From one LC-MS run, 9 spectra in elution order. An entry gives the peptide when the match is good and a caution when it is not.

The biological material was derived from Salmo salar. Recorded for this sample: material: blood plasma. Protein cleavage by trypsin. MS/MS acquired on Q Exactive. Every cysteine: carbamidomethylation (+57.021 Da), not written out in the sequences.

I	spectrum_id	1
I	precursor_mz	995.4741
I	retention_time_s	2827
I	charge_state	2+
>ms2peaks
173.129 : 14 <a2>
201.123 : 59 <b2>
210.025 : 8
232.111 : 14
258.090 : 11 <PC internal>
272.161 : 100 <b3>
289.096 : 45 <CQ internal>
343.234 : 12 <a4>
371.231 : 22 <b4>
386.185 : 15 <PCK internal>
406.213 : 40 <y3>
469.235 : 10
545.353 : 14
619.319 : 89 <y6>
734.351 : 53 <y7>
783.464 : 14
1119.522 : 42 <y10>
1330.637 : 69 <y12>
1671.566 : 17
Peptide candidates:
* SLAVCQPNPCKN(+0.98)GGVCVK isolated at M+1, 80%
* something else, 20%

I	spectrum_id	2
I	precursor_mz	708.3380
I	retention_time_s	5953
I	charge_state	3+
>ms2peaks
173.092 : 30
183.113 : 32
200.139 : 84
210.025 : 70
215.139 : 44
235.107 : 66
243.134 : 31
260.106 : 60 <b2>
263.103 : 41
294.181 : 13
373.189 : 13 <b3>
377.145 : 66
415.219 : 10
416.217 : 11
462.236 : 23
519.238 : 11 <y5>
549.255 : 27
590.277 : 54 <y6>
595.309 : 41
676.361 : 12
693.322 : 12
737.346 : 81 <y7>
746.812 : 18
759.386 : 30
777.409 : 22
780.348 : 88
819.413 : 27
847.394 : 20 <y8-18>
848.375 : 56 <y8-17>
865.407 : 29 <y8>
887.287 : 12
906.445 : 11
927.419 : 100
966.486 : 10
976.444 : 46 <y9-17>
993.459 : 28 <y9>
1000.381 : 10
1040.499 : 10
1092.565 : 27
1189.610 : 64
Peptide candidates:
* MQLSQSLDNLQQFAD(-18.01)STSK, 25%
* MQLSQSLDNLQQFADST(-18.01)SK, 5%
* something else, 70%
The site of the modification is ambiguous.

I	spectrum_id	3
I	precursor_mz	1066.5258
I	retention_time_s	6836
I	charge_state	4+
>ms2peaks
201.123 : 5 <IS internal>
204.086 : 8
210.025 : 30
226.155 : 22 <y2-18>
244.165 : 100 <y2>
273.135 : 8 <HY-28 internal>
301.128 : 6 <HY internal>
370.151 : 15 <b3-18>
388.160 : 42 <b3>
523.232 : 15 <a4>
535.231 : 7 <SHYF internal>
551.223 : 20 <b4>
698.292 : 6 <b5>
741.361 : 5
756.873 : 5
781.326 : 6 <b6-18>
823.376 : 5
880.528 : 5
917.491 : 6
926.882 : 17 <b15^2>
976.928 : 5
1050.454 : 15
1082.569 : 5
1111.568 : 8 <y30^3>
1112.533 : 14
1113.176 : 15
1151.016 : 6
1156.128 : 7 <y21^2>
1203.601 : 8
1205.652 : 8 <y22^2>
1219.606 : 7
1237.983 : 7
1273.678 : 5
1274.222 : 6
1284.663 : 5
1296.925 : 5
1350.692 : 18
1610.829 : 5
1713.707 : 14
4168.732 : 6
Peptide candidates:
* YSHYFTMDNGEQEIHVFAQVN(+0.98)GEVNLDALREPISIPK isolated at M+1, 45%
* YSHYFTMDNGEQEIHVFAQVNGEVN(+0.98)LDALREPISIPK isolated at M+1, 5%
* YSHYFTMDNGEQEIHVFAQVNGEVNLDALREPISIPK isolated at M+2, 5%
* something else, 45%
A deamidated peptide is hard to tell from a heavier isotope of the unmodified one.

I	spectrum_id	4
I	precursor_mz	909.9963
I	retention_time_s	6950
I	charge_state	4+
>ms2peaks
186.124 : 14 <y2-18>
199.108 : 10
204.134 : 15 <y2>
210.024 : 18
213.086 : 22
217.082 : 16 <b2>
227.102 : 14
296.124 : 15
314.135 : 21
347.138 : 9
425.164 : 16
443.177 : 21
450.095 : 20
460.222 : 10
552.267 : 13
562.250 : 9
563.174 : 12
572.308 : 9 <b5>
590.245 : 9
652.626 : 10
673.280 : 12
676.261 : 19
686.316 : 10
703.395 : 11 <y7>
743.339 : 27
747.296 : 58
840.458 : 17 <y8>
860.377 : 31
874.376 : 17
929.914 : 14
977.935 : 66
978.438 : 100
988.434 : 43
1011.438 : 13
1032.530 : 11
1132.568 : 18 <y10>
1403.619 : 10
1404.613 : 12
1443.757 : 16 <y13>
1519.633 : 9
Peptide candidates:
* SEVKQIALSYVIGKLTFVDTPTIYEHGSIIEGK isolated at M+1, 60%
* something else, 40%

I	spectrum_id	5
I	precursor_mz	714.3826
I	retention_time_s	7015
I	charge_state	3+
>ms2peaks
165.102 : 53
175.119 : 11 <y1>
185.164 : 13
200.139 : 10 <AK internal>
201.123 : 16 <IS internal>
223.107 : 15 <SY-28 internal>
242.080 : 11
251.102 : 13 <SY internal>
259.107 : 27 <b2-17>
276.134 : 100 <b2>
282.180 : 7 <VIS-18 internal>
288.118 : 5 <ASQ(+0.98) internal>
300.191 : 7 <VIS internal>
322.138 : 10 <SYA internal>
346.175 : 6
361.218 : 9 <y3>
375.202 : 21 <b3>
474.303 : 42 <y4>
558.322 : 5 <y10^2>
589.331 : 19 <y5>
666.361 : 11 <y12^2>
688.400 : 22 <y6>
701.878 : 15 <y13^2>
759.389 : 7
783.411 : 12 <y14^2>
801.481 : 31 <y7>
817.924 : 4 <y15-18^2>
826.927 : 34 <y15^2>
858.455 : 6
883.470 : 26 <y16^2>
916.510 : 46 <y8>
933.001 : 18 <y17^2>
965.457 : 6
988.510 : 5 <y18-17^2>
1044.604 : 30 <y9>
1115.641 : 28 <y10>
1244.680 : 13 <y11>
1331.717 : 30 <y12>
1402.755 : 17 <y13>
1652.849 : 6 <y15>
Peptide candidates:
* FQVISYASQ(+0.98)AKDIVDIVSR isolated at M+1, 90%
From protein: C3/C5 convertase (si:ch1073-280e3.1, A0A1S3NRD5)

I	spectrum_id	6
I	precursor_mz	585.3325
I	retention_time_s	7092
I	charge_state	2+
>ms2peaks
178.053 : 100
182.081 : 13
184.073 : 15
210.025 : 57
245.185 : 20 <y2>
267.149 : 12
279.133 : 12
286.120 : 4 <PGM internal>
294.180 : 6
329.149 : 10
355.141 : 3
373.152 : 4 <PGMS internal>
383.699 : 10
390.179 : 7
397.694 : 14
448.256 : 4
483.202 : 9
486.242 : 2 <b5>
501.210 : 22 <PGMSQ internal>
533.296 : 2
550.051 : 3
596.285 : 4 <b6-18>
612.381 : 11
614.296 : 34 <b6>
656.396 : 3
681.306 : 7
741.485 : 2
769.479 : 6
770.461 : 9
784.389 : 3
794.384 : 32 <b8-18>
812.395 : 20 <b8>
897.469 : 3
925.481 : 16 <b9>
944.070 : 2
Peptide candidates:
* IPGMSQPTILL, 80%
* something else, 20%

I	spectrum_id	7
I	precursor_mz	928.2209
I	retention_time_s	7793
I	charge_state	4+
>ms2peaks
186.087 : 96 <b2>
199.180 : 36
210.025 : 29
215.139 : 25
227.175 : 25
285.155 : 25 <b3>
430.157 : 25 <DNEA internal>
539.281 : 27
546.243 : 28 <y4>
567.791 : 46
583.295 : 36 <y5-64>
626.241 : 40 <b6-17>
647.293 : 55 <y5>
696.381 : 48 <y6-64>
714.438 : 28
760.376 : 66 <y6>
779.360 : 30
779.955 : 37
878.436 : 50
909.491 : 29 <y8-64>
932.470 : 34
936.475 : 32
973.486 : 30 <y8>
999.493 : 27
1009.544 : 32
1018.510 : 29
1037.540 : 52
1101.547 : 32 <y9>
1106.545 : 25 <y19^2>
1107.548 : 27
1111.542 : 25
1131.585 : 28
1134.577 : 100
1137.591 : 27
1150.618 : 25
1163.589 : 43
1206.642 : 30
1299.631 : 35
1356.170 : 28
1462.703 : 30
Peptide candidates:
* ANVDNEALGLTGNIILTHADLTMDIQNVITHSM(+15.99)R isolated at M+3, 65%
* ANVDNEALGLTGN(+0.98)IILTHADLTMDIQNVITHSM(+15.99)R isolated at M+2, 15%
* something else, 20%
A deamidated peptide is hard to tell from a heavier isotope of the unmodified one.

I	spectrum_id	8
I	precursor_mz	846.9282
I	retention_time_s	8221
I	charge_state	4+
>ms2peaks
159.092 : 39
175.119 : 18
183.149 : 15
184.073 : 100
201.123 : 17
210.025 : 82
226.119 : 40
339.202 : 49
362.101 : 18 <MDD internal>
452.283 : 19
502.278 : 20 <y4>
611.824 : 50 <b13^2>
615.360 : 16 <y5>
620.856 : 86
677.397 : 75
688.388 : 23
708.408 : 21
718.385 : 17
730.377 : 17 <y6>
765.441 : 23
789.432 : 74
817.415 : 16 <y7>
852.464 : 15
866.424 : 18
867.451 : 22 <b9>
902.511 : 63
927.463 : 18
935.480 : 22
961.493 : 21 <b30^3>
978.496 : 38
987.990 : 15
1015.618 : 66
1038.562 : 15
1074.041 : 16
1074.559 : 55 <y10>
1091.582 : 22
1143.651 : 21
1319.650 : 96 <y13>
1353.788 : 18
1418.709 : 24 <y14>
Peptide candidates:
* KHGGVIM(+15.99)GAIGNAVGLMDDLVGGMSGLSDLHAFK isolated at M+1, 85%
* something else, 15%
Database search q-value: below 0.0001
From protein: Hemoglobin subunit alpha (hba, P11251)

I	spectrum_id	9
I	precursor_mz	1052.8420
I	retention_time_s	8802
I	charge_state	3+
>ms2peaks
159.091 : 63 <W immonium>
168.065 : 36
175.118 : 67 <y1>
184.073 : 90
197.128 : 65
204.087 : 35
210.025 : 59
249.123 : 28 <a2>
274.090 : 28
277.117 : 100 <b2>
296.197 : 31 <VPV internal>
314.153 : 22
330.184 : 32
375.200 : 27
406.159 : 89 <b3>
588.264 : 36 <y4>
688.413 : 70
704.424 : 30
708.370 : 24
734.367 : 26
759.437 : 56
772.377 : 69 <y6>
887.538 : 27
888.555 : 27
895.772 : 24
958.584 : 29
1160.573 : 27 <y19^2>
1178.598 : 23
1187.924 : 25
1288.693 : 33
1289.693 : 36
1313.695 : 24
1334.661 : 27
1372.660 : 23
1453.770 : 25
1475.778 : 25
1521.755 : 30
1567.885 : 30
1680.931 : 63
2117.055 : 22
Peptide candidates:
* FEEMSIVPVVYNYWDQAAQIALHM(+15.99)ER isolated at M+1, 50%
* FEEMSIVPVVYNYWDQAAQIALH(+15.99)MER isolated at M+1, 5%
* something else, 45%
The site of the modification is ambiguous.